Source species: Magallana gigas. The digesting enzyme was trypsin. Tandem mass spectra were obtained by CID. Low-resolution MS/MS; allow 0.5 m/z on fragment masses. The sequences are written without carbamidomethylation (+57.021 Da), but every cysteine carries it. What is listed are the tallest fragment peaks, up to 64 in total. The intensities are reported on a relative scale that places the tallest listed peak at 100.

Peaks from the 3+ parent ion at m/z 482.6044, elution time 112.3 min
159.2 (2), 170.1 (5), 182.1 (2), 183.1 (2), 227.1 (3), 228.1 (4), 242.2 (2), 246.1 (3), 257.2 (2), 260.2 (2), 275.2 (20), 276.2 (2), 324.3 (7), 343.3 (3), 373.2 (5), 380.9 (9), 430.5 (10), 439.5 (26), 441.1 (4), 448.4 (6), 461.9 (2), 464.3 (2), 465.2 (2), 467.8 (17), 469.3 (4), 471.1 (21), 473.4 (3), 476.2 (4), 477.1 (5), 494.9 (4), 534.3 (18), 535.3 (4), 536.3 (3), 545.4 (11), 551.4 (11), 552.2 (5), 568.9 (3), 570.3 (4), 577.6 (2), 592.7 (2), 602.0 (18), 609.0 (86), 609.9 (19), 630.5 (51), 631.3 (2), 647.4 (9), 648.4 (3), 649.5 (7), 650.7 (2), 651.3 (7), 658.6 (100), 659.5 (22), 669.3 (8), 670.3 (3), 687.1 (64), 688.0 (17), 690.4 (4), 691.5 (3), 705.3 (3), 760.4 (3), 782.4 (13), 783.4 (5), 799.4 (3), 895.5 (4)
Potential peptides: {"WGLETVLLGSDKK": 0.99}
Modifications: none
Chemical formula: C66H108N16O20
Share of listed intensity explained: 24%
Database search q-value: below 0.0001
Measured neutral mass: 1444.791 Da
Assignments: 275.2 is y2, 534.3 is y5, 647.4 is y6, 324.3 is y6^2+, 760.4 is y7, 380.9 is y7^2+, 430.5 is y8^2+, 545.4 is y10^2+, 602.0 is y11^2+, 630.5 is y12^2+, 799.4 is b7, 257.2 is y2-H2O, 535.3 is y5 13C, 648.4 is y6 13C